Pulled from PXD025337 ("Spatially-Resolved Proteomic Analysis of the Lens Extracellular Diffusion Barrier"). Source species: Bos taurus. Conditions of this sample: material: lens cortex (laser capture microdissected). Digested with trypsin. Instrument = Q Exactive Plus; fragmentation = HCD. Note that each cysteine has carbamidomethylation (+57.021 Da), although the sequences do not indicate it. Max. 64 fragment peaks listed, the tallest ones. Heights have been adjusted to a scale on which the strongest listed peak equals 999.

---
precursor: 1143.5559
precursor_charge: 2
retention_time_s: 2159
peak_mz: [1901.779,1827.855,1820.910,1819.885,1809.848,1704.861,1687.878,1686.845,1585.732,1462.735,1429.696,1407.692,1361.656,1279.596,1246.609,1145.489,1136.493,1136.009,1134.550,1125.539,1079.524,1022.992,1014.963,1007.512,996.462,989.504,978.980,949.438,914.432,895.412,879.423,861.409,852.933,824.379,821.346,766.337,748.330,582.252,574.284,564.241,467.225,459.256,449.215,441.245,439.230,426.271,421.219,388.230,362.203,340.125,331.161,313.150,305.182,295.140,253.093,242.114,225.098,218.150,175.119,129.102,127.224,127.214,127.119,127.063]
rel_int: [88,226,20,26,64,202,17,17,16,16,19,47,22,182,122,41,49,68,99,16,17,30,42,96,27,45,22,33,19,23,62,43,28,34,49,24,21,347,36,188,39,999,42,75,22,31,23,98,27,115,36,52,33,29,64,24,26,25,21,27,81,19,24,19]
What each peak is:
y2 218.150
y3 305.182
y4 362.203
y5 459.256
y6 574.284
y8 824.379
y9 895.412
y10 996.462
y12 1279.596
y13 1407.692
y16 1704.861
y16^2 852.933
y17 1819.885
y18^2 978.980
b4 467.225
b5 582.252
b7 766.337
b8 879.423
b9 1007.512
b13 1462.735
b16 1827.855
b16^2 914.432
y1-18 129.102
y5-18 441.245
y16-18 1686.845
b4-18 449.215
b5-18 564.241
b7-18 748.330
b8-18 861.409
b9-18 989.504
b16-18 1809.848
a4 439.230
prec-18^2 1134.550
int SH 225.098
int PGS 242.114
int HD 253.093
int PGSA 313.150
int SHD 340.125
int PSLK 426.271
Proposed sequence: EISHDPSLKPWTASYDPGSAK 0.99
Modified residues: none
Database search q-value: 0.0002
Protein: Carbonic anhydrase 3 (CA3, Q3SZX4)
Taxon: Bos taurus
Precursor neutral mass: 2285.097 Da
Order taken from the database: E1-S3, P6-S7, P10-W11, S14-Y15, A20-K21